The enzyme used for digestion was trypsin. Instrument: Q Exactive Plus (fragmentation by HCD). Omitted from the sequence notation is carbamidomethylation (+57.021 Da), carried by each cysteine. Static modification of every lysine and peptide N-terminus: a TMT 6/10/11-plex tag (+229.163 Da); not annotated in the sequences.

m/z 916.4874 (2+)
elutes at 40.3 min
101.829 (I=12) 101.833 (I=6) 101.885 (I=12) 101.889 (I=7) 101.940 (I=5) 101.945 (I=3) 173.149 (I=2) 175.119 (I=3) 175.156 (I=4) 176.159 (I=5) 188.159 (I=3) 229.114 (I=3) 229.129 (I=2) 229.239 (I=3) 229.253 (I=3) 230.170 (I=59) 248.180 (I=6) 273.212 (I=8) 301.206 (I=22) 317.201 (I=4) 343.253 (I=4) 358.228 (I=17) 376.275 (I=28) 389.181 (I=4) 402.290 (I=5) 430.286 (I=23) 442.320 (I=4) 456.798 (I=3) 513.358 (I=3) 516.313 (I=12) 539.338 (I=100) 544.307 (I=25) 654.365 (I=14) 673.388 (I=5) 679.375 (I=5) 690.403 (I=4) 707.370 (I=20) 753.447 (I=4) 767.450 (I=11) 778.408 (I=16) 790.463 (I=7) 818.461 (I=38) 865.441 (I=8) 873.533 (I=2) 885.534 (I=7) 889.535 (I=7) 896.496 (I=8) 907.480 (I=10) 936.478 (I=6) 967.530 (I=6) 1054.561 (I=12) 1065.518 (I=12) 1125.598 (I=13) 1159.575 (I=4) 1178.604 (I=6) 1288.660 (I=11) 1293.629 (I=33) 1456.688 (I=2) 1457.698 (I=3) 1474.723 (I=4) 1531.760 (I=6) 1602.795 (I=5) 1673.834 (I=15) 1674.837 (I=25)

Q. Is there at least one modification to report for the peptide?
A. No.

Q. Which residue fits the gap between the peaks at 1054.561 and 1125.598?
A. A difference of 71.037 is observed; it matches alanine (A), residue mass 71.037.

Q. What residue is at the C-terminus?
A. K, lysine.

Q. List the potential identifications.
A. AGWYASAEIDYK [99%]

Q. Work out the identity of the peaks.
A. 376.28 (y1 +K); 539.34 (y2 +Y); 654.37 (y3 +D); 767.45 (y4 +I); 896.50 (y5 +E); 967.53 (y6 +A); 1054.56 (y7 +S); 1125.60 (y8 +A); 1288.66 (y9 +Y); 1531.76 (y11 +GW); 301.21 (b1 +A); 358.23 (b2 +G); 544.31 (b3 +W); 707.37 (b4 +Y); 778.41 (b5 +A); 865.44 (b6 +S); 936.48 (b7 +A); 1065.52 (b8 +E); 1178.60 (b9 +I); 1293.63 (b10 +D); 1456.69 (b11 +Y); 273.21 (a1); 516.31 (a3); 679.38 (a4); 907.48 (prec-18^2+); 230.17 (whole tag); 1457.70 (b11 M+1)

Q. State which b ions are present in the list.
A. b1, b2, b3, b4, b5, b6, b7, b8, b9, b10 and b11.